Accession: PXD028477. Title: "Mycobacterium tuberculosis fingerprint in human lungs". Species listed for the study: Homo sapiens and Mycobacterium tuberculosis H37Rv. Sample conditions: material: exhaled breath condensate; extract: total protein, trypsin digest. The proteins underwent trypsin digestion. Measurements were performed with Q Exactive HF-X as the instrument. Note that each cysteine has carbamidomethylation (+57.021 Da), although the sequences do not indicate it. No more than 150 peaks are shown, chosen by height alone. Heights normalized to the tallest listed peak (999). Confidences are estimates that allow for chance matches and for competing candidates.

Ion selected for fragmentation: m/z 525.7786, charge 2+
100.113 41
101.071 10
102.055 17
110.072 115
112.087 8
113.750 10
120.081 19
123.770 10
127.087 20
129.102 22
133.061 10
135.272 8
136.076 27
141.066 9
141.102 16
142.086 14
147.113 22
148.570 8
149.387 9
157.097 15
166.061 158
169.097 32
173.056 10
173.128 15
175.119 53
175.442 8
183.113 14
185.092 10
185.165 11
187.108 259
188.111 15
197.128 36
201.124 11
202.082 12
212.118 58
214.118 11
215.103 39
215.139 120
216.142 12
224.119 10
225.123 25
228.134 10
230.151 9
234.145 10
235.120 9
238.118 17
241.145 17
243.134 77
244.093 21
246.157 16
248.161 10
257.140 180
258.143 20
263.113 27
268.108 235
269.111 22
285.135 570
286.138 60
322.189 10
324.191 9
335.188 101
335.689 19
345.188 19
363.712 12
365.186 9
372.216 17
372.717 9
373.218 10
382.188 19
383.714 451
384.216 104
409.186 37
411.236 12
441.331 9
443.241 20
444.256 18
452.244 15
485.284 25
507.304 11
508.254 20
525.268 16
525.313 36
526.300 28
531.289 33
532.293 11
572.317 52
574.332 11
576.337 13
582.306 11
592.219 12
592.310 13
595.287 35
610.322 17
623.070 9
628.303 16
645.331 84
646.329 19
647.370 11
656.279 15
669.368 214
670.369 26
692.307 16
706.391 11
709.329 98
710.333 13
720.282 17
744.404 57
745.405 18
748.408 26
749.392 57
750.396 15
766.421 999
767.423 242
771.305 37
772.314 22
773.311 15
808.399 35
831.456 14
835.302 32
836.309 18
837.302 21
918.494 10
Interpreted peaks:
766.421 y(8)
285.135 b(2)
383.714 y(8)++
767.423 y(8) M+1
669.368 y(7)
257.140 a(2)
110.072 H immonium
384.216 y(8)++ M+1
335.188 y(7)++
286.138 b(2) M+1
749.392 y(8)-NH3
175.119 y(1)
572.317 y(6)
748.408 y(8)-H2O
670.369 y(7) M+1
485.284 y(5)
129.102 int. GV-CO
258.143 a(2) M+1
443.241 y(9)-H2O++
335.689 y(7)++ M+1
382.188 b(3)
120.081 F immonium
452.244 y(9)++
750.396 y(8)-NH3 M+1
157.097 int. GV
411.236 y(4)-NH3
185.092 int. PS
235.120 int. HP
112.087 R-NH3 immonium
ID: FHPPSGPGVR (prob. 0.99)
Modified residues: none; Molecular formula: C48H71N15O12; Theoretical neutral mass: 1049.5407 Da; Precursor error: +1.9 ppm; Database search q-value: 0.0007; Protein's organism: Mycobacterium tuberculosis; Residues the ladder does not order: G6-V9